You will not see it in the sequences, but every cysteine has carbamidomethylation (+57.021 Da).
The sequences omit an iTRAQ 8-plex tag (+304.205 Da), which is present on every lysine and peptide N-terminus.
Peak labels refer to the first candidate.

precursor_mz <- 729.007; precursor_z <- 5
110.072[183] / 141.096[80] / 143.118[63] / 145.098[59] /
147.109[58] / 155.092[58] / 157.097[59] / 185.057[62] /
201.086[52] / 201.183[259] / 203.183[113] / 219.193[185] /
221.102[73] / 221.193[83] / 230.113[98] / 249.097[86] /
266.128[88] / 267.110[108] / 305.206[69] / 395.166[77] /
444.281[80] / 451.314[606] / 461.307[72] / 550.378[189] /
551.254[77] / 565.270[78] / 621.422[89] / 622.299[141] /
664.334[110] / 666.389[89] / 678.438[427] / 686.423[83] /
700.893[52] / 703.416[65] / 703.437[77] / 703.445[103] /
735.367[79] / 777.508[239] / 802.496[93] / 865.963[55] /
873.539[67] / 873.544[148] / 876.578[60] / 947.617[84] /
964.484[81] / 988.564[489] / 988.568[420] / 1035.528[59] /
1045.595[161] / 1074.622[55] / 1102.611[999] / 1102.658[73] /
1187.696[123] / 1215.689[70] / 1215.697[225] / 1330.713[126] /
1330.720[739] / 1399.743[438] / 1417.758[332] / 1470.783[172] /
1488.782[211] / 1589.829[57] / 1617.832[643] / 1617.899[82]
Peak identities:
Imm-H: 110.072
internal-GV: 157.097
internal-AE: 201.086
internal-TQ: 230.113
internal-EH-H2O: 249.097
internal-EH: 267.110
internal-EHQ: 395.166
y1: 451.314
b1: 461.307
y2: 550.378
y3: 621.422
y4: 678.438
b3: 703.437
y5: 777.508
b4: 802.496
b14++: 865.963
b5: 873.544
y6: 876.578
y7: 947.617
b6: 988.568
b7: 1045.595
a8: 1074.622
b8: 1102.611
a9: 1187.696
b9: 1215.697
b10: 1330.720
b11-H2O: 1399.743
b11: 1417.758
b12-H2O: 1470.783
b12: 1488.782
a13: 1589.829
b13: 1617.832
Peptide candidates: {"RLEVADGGLDSAELATQLGVEHQAVVGAVK": "confident"}
Modified residues: only the fixed ones | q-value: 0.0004 | Neutral mass: 3639.999 Da

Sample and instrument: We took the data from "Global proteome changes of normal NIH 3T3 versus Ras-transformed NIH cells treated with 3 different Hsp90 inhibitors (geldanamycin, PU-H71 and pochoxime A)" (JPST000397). The sample derives from Mus musculus. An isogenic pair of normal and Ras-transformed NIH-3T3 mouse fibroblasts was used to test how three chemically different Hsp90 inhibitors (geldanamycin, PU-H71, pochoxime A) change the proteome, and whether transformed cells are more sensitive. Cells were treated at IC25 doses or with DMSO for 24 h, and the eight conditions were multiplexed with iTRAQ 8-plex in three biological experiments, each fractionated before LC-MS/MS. Recorded for this sample: material: cultured fibroblast cells; time: 24 h treatment; medium: DMEM with 10% fetal bovine serum; mixed in run: normal NIH-3T3 and Ras-transformed NIH-3T3 cells treated with vehicle (DMSO), geldanamycin, PU-H71 or pochoxime A. The proteins had been digested by trypsin. Source instrument: TripleTOF 5600.